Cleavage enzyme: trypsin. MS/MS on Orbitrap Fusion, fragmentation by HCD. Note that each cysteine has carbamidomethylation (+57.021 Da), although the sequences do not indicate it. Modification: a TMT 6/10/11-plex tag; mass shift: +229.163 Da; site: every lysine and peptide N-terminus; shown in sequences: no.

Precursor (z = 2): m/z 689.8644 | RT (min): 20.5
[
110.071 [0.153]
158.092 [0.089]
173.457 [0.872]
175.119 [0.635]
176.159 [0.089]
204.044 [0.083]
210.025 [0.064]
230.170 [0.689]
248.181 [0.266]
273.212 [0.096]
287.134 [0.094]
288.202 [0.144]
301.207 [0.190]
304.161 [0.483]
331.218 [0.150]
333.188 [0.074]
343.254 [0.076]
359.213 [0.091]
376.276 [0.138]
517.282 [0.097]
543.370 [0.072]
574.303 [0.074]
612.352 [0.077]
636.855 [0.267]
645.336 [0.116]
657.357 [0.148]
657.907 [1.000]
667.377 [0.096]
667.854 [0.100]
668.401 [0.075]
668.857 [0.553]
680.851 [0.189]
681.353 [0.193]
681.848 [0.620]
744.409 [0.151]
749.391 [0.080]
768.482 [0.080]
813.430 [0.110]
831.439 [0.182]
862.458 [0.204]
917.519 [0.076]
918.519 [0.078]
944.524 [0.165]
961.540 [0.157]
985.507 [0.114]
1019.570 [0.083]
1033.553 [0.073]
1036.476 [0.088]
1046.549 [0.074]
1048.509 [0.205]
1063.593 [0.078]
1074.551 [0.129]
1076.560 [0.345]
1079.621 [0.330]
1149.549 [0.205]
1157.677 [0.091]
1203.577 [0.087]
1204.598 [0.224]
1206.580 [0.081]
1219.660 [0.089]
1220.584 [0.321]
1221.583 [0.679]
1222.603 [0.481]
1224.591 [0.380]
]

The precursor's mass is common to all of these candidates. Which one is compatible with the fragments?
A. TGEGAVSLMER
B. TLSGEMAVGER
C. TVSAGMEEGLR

Answer: A
b and y ions matched in the spectrum: 11 for A, 5 for B and 5 for C.

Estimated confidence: 99%
Fragment annotation: 158.09 -> y1-NH3 | 175.12 -> y1 | 230.17 -> cleaved tag | 287.13 -> y2-NH3 | 304.16 -> y2 | 331.22 -> b1 | 517.28 -> b3 | 574.30 -> b4 | 645.34 -> b5 | 681.35 -> p-NH3(2+) | 744.41 -> b6 | 813.43 -> b7-H2O | 831.44 -> b7 | 944.52 -> b8 | 1048.51 -> y10 | 1204.60 -> b10